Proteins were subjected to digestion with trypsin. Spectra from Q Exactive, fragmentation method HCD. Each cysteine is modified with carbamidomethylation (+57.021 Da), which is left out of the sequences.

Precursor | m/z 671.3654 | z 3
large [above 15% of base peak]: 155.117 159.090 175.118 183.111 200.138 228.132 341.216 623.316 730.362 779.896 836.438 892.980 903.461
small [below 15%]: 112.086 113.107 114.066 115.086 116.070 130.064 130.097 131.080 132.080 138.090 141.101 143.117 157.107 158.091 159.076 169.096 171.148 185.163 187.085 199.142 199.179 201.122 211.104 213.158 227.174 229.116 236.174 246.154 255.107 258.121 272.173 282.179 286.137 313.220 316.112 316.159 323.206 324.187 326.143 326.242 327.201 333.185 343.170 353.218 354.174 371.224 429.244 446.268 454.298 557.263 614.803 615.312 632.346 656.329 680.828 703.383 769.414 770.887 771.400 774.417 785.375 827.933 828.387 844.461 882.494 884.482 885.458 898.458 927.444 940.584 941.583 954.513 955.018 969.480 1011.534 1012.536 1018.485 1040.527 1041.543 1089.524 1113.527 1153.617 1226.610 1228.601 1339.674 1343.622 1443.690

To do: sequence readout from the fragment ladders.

Precursor: m/z 671.3654; charge: 3+; neutral mass: 2011.074 Da.

Starting from water plus a proton (19.018), the y series reads from the C-terminus:
y1 175.118: +156.100 = R
y2 246.154: +71.036 = A
y3 333.185: +87.031 = S
y4 446.268: +113.083 = L/I
y5 632.346: +186.078 = W
y6 703.383: +71.037 = A
y7 774.417: +71.034 = A
y8 903.461: +129.044 = E
y9 1018.485: +115.024 = D
y10 1089.524: +71.039 = A
From the end of the y ladder to the whole peptide (MH+): 922.56 = residues left unassigned

b ladder, read from the N-terminal end, beginning with a proton (1.007):
b2 228.132: +227.125 = a gap (could be A + R, or L/I + N, or Q + V, in either order)
b3 341.216: +113.084 = L/I
b4 454.298: +113.082 = L/I

b 454.298 plus y 1089.524 differs from the neutral mass plus two protons by 469.27 = residues left unassigned

These singly charged ions give only part of the sequence: <gap 227.125>LL<gap 469.27>ADEAAWLSAR. Leu and Ile weigh the same, so both are written L.

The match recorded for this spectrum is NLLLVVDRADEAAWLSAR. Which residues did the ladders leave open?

Gap 227.125 -> NL (227.127)
Gap 469.27 -> VVDR (469.265)
Calculated mass 2011.085 Da; observed 2011.074 Da.

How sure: confident, 99%
Ions assigned: {"112.086": "imm R-NH3", "131.080": "internal SA-CO", "157.107": "y1-H2O", "158.091": "y1-NH3", "159.076": "internal SA", "159.090": "imm W", "171.148": "internal VV-CO", "175.118": "y1", "183.111": "internal LS-H2O", "185.163": "internal LV-CO", "199.142": "internal VV", "199.179": "internal LL-CO", "200.138": "a2", "201.122": "internal LS", "211.104": "b2-NH3", "213.158": "internal LV", "227.174": "internal LL", "228.132": "b2", "246.154": "y2", "258.121": "internal AW", "313.220": "a3", "316.112": "internal ADE", "316.159": "y3-NH3", "323.206": "b3-H2O", "324.187": "b3-NH3", "326.242": "internal LLV", "333.185": "y3", "341.216": "b3", "343.170": "internal DRA", "429.244": "y4-NH3", "446.268": "y4", "454.298": "b4", "614.803": "y11-NH3++", "623.316": "y11++", "632.346": "y5", "680.828": "y12++", "703.383": "y6", "730.362": "y13++", "770.887": "y14-H2O++", "774.417": "y7", "779.896": "y14++", "836.438": "y15++", "885.458": "y8-H2O", "892.980": "y16++", "903.461": "y8", "1018.485": "y9", "1089.524": "y10", "1228.601": "y11-NH3", "1343.622": "y12-NH3"}